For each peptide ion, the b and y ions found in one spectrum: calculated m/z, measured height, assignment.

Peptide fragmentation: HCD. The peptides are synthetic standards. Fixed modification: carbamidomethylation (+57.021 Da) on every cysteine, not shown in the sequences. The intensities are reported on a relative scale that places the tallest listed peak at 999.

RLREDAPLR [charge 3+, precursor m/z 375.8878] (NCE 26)
> 175.119 510 y1
> 193.132 43 y3++
> 278.172 68 b4++
> 288.203 71 y2
> 335.685 999 b5++
> 350.685 63 y6++
> 371.204 217 b6++
> 385.256 216 y3
> 419.730 102 b7++
> 456.293 557 y4
> 476.272 259 b8++
> 485.277 142 y8++
> 571.320 57 y5
> 700.362 67 y6

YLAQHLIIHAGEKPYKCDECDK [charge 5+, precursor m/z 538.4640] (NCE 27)
> 147.113 340 y1
> 277.155 661 b2
> 307.158 84 b5++
> 405.499 124 y9+++
> 533.897 132 y13+++
> 551.213 158 y4
> 579.584 649 y14+++
> 607.744 208 y9++
> 617.278 386 y15+++
> 654.973 561 y16+++
> 692.668 371 y17+++
> 738.354 999 y18+++
> 764.824 290 y12++
> 800.343 412 y13++
> 826.271 228 y6
> 868.872 230 y14++
> 925.414 153 y15++

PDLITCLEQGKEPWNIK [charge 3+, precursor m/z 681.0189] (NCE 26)
> 147.113 50 y1
> 213.087 316 b2
> 260.197 26 y2
> 326.171 328 b3
> 374.240 18 y3
> 439.255 110 b4
> 457.758 13 y7++
> 486.269 24 y8++
> 540.303 28 b5
> 550.298 57 y9++
> 614.820 36 y10++
> 657.372 127 y5
> 671.362 51 y11++
> 692.842 54 b12++
> 700.333 27 b6
> 751.377 150 y12++
> 786.414 53 y6
> 801.901 999 y13++
> 813.417 26 b7
> 834.409 15 b14++
> 858.443 563 y14++
> 891.430 45 b15++
> 914.509 20 y7
> 914.985 587 y15++
> 942.460 32 b8
> 947.972 14 b16++
> 971.531 59 y8
> 972.498 464 y16++
> 1070.519 14 b9
> 1099.589 34 y9
> 1228.632 21 y10
> 1341.716 7 y11
> 1384.678 5 b12
> 1501.747 5 y12

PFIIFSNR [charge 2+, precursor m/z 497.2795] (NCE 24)
> 175.119 13 y1
> 245.128 879 b2
> 289.162 20 y2
> 318.677 2 y5++
> 358.213 505 b3
> 375.219 12 y6++
> 376.194 145 y3
> 448.753 16 y7++
> 471.297 130 b4
> 523.262 573 y4
> 618.365 34 b5
> 636.346 828 y5
> 705.397 8 b6
> 749.430 999 y6
> 896.499 277 y7

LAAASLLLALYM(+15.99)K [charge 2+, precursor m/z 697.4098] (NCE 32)
> 147.113 196 y1
> 185.128 999 b2
> 256.166 798 b3
> 294.148 290 y2
> 414.235 86 b5
> 457.212 460 y3
> 527.319 240 b6
> 570.296 392 y4
> 640.403 84 b7
> 641.333 748 y5
> 754.417 576 y6
> 867.501 628 y7
> 980.585 227 y8
> 1067.617 434 y9
> 1138.654 256 y10
> 1209.691 303 y11

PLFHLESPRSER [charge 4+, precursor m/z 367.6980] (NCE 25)
> 175.119 66 y1
> 211.144 88 b2
> 248.139 143 b4++
> 304.681 30 b5++
> 322.677 60 y5++
> 325.174 48 y8+++
> 358.213 51 b3
> 366.193 435 y6++
> 369.203 37 b6++
> 370.860 916 y9+++
> 391.194 30 y3
> 412.719 23 b7++
> 419.883 690 y10+++
> 430.715 803 y7++
> 457.577 874 y11+++
> 487.257 999 y8++
> 495.271 176 b4
> 555.786 575 y9++
> 629.320 133 y10++

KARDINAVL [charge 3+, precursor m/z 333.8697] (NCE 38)
> 132.102 999 y1
> 236.137 124 b4++
> 292.679 51 b5++
> 349.701 94 b6++
> 356.240 68 b3
> 385.219 50 b7++
> 471.267 441 b4
> 584.352 179 b5
> 698.394 671 b6
> 769.432 79 b7

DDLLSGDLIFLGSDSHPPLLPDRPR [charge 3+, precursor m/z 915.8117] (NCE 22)
> 175.119 14 y1
> 214.640 14 y3++
> 231.061 63 b2
> 320.680 40 y5++
> 344.145 681 b3
> 428.273 30 y3
> 457.229 261 b4
> 482.290 14 y8++
> 530.817 152 y9++
> 544.261 106 b5
> 599.346 19 y10++
> 601.283 15 b6
> 642.862 56 y11++
> 716.310 33 b7
> 743.892 28 y13++
> 772.402 130 y14++
> 828.944 69 y15++
> 843.404 23 b16++
> 902.479 301 y16++
> 942.478 42 b9
> 959.021 120 y17++
> 1015.563 100 y18++
> 1073.076 72 y19++
> 1089.546 19 b10
> 1101.587 402 y20++
> 1102.068 472 b21++
> 1145.103 999 y21++
> 1159.581 63 b22++
> 1201.645 333 y22++
> 1202.630 267 b11
> 1258.187 32 y23++

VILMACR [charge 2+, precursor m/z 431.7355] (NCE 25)
> 175.119 54 y1
> 213.160 246 b2
> 325.659 35 y5++
> 326.244 43 b3
> 335.150 14 y2
> 406.187 150 y3
> 537.227 293 y4
> 650.311 999 y5
> 763.395 79 y6